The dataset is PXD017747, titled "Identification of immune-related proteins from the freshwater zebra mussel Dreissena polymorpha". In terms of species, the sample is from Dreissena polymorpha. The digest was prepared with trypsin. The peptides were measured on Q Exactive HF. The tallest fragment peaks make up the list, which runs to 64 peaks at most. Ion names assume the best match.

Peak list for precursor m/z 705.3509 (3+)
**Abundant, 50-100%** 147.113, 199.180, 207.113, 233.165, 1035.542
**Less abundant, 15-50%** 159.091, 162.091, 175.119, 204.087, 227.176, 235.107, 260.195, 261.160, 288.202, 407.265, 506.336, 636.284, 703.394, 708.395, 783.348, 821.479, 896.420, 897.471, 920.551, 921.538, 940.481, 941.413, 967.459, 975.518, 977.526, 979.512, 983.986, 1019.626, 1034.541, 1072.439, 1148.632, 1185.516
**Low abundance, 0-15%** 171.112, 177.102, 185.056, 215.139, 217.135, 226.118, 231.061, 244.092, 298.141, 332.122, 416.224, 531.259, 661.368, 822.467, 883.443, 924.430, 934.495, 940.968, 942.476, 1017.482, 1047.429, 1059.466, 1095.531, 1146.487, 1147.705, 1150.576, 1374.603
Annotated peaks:
207.113,a2
147.113,y1
235.107,b2
920.551,y8
1019.626,y9
821.479,y7
260.195,y2
506.336,y4
407.265,y3
708.395,y6
983.986,y18++
940.481,y17++
332.122,b3-H2O
1147.705,y10
Best hit: FSDDDGENSKVVLSDVFIK (99%)
Modifications: none; Formula: C93H144N22O34; Theoretical neutral mass: 2113.0215 Da; Precursor error: +4.4 ppm; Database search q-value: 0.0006; Protein match: Uncharacterized protein (DPMN_083583, A0A9D3YCU6); Location: 233-251; Species: Dreissena polymorpha